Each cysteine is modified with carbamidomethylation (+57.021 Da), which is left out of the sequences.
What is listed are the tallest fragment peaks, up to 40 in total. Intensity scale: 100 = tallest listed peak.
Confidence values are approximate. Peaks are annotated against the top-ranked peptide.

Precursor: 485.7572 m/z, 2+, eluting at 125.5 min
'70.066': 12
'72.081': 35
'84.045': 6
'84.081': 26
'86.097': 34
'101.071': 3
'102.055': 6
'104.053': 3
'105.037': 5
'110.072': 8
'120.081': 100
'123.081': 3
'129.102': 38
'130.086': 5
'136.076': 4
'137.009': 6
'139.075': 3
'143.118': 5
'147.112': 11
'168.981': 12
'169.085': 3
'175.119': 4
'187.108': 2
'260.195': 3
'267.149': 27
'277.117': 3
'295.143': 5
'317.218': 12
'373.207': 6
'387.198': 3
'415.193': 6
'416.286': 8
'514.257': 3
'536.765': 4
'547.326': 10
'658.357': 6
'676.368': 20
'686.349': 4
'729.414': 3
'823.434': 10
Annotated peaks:
  147.112 y1
  260.195 y2
  317.218 y3
  416.286 y4
  547.326 y5
  676.368 y6
  823.434 y7
  295.143 b2
  129.102 y1-H2O
  130.086 y1-NH3
  267.149 a2
  277.117 internal FQ(deam)
  72.081 imm(V)
  84.081 imm(K-NH3)
  86.097 imm(L/I)
  104.053 imm(M)
  120.081 imm(F)
Assignment: FFQ(deam)MVGLK
Confidence: 99%
Modified residues: deamidation on Q3 | Formula: C47H71N9O11S | Precursor mass error: +0.5 ppm | Share of listed intensity explained: 75% | Cleavages seen: 7 of 7 | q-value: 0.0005 | Residues the ladder does not order: none

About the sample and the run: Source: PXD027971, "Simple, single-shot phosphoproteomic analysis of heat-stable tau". The study covers Macaca mulatta and Rattus norvegicus. The peptides result from digestion with trypsin. The measurements were made on Q Exactive.